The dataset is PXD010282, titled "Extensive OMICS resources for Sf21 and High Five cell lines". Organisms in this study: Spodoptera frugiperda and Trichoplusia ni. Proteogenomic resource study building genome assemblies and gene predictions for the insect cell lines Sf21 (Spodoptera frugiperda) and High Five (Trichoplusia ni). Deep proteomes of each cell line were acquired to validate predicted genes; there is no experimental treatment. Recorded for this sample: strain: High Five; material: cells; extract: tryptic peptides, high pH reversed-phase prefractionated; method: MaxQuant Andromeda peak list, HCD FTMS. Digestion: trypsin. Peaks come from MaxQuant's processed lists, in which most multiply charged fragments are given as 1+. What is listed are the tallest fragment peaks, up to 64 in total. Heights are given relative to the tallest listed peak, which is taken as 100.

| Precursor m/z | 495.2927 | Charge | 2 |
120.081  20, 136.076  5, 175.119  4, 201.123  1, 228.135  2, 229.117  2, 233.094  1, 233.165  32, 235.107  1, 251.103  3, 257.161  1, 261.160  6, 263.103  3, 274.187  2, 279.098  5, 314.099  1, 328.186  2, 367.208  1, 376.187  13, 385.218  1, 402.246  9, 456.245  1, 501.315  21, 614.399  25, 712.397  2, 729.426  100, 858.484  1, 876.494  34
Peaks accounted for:
729.426,y6
876.494,y7
233.165,a2
614.399,y5
501.315,y4
120.081,F immonium
376.187,b3
402.246,y3
261.160,b2
175.119,y1
263.103,FD internal
229.117,DL internal
274.187,y2
228.135,VQ internal
328.186,DLV internal
712.397,y6-NH3
385.218,y3-NH3
456.245,DLVQ internal
858.484,y7-H2O
201.123,DL-CO internal
235.107,FD-CO internal
257.161,y2-NH3
Putative peptide: LFDLVQVR
Estimated confidence: 0.99
Elemental formula: C46H76N12O12
Matched intensity: 95%
Protein match: Structural maintenance of chromosomes protein (LOC113499145, A0A7E5W3U5)
Location: 683-690
Order not fixed by the main ion series: none